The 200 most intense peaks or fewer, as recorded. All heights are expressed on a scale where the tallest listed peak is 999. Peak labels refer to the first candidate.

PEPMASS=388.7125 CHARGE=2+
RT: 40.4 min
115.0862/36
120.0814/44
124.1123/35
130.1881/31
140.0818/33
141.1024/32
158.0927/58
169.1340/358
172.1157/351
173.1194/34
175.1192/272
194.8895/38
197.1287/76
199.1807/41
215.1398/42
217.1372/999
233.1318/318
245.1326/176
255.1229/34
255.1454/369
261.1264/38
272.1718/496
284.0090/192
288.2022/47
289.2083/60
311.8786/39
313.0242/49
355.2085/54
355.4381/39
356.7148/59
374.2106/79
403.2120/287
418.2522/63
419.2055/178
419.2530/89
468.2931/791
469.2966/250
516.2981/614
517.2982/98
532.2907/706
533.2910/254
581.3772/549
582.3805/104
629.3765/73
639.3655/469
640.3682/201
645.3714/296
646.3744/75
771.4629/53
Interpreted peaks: 175.1192 y1 | 272.1718 y2 | 403.2120 y3 | 516.2981 y4 | 629.3765 y5 | 261.1264 b2 | 374.2106 b3 | 158.0927 y1-17 | 255.1454 y2-17 | 197.1287 b2-64 | 233.1318 a2 | 356.7148 p-64(2+) | 517.2982 y4 iso1
Call: M(+15.99)LIMPR
ID confidence: moderate, 80%
Lower-ranked matches: MLIM(+15.99)PR (very weak, 15%)
Source protein: DNA-directed RNA polymerase I subunit RPA2 (POLR1B, Q9H9Y6); Protein positions: 181-186; Neutral mass: 775.410 Da

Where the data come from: Taxonomy: Homo sapiens. Proteins were subjected to digestion with trypsin. The spectra were recorded with HCD fragmentation.